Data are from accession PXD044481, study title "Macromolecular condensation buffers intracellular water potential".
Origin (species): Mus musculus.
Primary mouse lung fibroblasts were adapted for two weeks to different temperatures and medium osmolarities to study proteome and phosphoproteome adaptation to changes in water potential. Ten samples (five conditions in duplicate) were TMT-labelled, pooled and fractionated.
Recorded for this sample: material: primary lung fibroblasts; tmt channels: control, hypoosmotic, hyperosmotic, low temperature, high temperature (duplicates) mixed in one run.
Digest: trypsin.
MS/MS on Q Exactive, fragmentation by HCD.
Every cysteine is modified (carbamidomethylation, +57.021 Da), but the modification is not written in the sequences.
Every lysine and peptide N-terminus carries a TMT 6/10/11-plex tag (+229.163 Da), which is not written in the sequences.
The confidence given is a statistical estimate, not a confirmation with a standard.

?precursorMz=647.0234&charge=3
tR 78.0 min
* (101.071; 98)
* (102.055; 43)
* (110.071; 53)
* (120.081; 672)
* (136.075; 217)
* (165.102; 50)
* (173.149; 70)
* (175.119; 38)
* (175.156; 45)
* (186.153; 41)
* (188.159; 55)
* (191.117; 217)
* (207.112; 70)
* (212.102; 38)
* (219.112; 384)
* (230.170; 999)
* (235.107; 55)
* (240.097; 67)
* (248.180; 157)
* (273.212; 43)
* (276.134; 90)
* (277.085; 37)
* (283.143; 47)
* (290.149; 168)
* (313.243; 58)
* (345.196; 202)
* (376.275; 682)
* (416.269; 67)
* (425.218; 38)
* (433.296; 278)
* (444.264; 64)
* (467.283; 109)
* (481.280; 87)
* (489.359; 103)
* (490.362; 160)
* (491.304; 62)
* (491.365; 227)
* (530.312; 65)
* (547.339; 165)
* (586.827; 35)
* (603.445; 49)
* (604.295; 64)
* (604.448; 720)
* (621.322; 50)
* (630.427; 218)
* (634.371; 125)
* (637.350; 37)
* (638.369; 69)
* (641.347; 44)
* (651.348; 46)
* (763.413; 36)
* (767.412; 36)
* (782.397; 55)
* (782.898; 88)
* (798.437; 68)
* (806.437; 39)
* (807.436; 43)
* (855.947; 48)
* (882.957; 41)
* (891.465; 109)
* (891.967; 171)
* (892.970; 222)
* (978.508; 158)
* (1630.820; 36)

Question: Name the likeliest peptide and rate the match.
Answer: {"DVCKPNEFDK": 0.99}

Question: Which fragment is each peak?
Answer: imm. E 102.06 | imm. F 120.08 | cleaved tag 230.17 | b1 345.20 | y1 376.28 | a2 416.27 | b2 444.26 | b4++ 481.28 | y2 491.30 | b6++ 586.83 | b3 604.30 | y3 638.37 | prec-NH3+++ 641.35 | b7++ 651.35 | y4 767.41 | b9++ 782.40 | b9++ 13C 782.90 | y6 978.51

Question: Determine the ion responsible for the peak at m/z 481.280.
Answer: That's b4++ at m/z 481.280, in other words the first 4 residues (DVCK), charge 2+.